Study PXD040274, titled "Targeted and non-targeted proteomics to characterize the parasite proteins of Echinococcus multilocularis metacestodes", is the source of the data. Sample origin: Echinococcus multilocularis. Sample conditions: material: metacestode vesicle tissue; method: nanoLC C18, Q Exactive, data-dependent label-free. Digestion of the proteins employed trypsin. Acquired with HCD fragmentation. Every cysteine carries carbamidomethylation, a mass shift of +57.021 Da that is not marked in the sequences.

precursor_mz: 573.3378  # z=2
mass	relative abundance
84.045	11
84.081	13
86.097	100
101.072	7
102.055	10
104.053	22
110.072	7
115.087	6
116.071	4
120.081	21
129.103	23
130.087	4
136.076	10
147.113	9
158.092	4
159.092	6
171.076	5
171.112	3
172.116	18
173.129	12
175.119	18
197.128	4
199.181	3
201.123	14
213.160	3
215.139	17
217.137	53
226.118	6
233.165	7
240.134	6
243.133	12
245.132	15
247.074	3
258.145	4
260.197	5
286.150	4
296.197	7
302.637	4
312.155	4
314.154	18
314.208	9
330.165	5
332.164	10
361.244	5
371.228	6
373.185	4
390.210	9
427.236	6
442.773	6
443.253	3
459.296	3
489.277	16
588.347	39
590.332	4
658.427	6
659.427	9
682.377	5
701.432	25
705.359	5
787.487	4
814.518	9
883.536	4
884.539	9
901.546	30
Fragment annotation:
175.119,y(1) +R
390.210,y(3) +SQ
489.277,y(4) +V
588.347,y(5) +V
701.432,y(6) +I
814.518,y(7) +L
901.546,y(8) +S
245.132,b(2) +ML
332.164,b(3) +S
158.092,y(1)-NH3
286.150,y(2)-NH3
373.185,y(3)-NH3
883.536,y(8)-H2O
314.154,b(3)-H2O
427.236,b(4)-H2O
217.137,a(2)
173.129,internal LS-CO
201.123,internal LS
213.160,internal IV
296.197,internal LSL-H2O
314.208,internal LSL
84.045,Q-NH3 immonium
86.097,L/I immonium
101.072,Q immonium
104.053,M immonium
Likeliest peptide: MLSLIVVSQR
Confidence in the match: 99%
Calculated monoisotopic mass: 1144.6638 Da
Bonds covered: 7 of 9
Protein's organism: Echinococcus multilocularis
Probably mixed in: ESIEKLPTLDMAQLK, 3+, precursor 572.65. Ions: y(1) 147.113, y(2) 260.197, b(3) 330.165, y(4) 459.296, y(5) 590.332, y(6) 705.359